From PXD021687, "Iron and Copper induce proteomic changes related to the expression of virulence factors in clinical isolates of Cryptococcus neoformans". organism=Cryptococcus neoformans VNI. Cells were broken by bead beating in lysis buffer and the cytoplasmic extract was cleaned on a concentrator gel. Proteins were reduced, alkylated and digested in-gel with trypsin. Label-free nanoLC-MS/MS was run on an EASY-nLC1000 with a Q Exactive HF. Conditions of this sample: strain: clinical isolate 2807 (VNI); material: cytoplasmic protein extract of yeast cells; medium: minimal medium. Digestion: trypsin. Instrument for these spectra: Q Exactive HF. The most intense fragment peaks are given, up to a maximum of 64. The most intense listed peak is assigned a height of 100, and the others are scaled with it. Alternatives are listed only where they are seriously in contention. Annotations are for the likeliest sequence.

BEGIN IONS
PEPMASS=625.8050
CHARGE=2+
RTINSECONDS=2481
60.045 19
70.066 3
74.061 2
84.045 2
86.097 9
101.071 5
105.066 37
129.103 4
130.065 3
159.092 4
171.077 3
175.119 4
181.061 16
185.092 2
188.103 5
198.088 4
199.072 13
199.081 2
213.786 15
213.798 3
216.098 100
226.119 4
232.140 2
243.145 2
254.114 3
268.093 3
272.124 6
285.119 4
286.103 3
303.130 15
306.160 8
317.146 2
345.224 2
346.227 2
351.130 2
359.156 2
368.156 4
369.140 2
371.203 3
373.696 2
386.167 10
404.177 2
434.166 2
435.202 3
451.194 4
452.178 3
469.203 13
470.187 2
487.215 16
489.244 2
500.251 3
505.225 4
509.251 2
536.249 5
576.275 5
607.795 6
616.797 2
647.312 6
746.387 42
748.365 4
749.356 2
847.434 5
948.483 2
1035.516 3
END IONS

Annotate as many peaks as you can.
b_2 216.098; y_6 746.387; a_1 60.045; b_5-H2O 487.215; b_3 303.130; b_2-NH3 199.072; b_4-H2O 386.167; imm. L/I 86.097; y_2 306.160; y_4 536.249; y_7 847.434; imm. Q 101.071; a_2 188.103; b_3-H2O 285.119; y_1 175.119; b_2-H2O 198.088; b_5 505.225; b_3-NH3 286.103; y_3 435.202; imm. P 70.066; y_9 1035.516; imm. T 74.061; imm. E-H2O 84.045; precursor-H2O²⁺ 616.797; b_4 404.177; y_9-H2O²⁺ 509.251; int(QST) 317.146; y_8 948.483; y_6²⁺ 373.696

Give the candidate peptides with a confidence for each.
SQSTTPITEMR, probability 0.99

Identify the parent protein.
Eukaryotic translation initiation factor 3 subunit I (TIF34, J9VEG9), residues 140 to 150.

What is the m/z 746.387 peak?
The ion observed at m/z 746.387 is y_6. It represents the last 6 residues (PITEMR), charge 1+.